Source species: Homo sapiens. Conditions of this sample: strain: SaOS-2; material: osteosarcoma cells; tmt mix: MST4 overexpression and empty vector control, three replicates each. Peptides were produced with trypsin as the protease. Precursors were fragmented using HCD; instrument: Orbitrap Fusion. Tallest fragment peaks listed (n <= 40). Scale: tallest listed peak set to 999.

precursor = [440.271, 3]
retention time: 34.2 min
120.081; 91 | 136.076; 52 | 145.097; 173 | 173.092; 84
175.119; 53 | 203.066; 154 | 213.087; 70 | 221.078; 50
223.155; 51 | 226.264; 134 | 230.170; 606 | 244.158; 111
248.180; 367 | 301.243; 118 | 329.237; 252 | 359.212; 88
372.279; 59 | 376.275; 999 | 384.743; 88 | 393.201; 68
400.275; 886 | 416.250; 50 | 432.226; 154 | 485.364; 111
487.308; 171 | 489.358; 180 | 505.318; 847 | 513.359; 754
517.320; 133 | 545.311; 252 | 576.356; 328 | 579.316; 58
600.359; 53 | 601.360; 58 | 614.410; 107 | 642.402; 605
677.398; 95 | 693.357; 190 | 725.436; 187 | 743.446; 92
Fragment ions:
ion	m/z
TA-28 internal	145.097
TA internal	173.092
intact tag	230.170
y2-18^2	244.158
a1	301.243
b1	329.237
a2	372.279
y1	376.275
b2	400.275
a3	485.364
y2-18	487.308
y2	505.318
b3	513.359
y3	576.356
a4	614.410
b4	642.402
y4	677.398
b5-18	725.436
b5	743.446
Plausible peptides:
1. [TMT6plex]-VALETAEK[TMT6plex] [99%]
Theoretical neutral mass: 1317.7910 Da
Bonds covered: 7 of 7
Source protein: Active breakpoint cluster region-related protein (ABR, Q12979)
Organism: Homo sapiens
Neutral mass: 1317.791 Da
Stretches of unproven order: none